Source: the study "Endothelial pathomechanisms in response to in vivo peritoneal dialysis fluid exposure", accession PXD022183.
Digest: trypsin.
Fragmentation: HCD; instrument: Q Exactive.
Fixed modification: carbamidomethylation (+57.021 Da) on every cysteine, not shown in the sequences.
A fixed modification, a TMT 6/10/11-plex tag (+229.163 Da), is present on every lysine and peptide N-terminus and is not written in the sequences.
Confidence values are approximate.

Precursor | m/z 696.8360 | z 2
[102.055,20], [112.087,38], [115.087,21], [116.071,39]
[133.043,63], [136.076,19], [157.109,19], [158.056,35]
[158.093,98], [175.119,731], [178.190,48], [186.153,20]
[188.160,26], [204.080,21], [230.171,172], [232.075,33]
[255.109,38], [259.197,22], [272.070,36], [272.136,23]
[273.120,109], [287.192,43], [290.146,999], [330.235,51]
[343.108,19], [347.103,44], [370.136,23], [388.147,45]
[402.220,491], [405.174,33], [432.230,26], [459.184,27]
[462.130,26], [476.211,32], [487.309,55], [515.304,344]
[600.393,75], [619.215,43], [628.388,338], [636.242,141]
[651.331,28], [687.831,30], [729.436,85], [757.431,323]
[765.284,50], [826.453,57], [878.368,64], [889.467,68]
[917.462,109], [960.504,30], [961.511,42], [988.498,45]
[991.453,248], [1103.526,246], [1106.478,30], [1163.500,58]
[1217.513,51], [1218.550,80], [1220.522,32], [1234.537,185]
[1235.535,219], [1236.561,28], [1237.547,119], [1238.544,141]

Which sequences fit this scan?
GDLLECADDR [secure, 99%]

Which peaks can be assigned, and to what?
m/z 290.146: y2
m/z 175.119: y1
m/z 402.220: b2
m/z 515.304: b3
m/z 628.388: b4
m/z 757.431: b5
m/z 991.453: y8
m/z 1103.526: b8
m/z 230.171: tag ion
m/z 636.242: y5
m/z 273.120: y2-NH3
m/z 917.462: b6
m/z 158.093: y1-NH3
m/z 729.436: a5
m/z 1218.550: b9
m/z 600.393: a4
m/z 889.467: a6
m/z 878.368: y7
m/z 133.043: C(cam) immonium
m/z 487.309: a3
m/z 765.284: y6
m/z 388.147: y3-NH3
m/z 988.498: b7
m/z 347.103: internal CAD
m/z 287.192: b1
m/z 619.215: y5-NH3
m/z 112.087: R-NH3 immonium
m/z 232.075: internal CA
m/z 405.174: y3
m/z 476.211: y4
m/z 1106.478: y9
m/z 960.504: a7
m/z 687.831: precursor-H2O(2+)
m/z 459.184: y4-NH3
m/z 462.130: internal CADD
m/z 272.136: y2-H2O
m/z 259.197: a1
m/z 204.080: internal CA-CO
m/z 102.055: E immonium
m/z 157.109: y1-H2O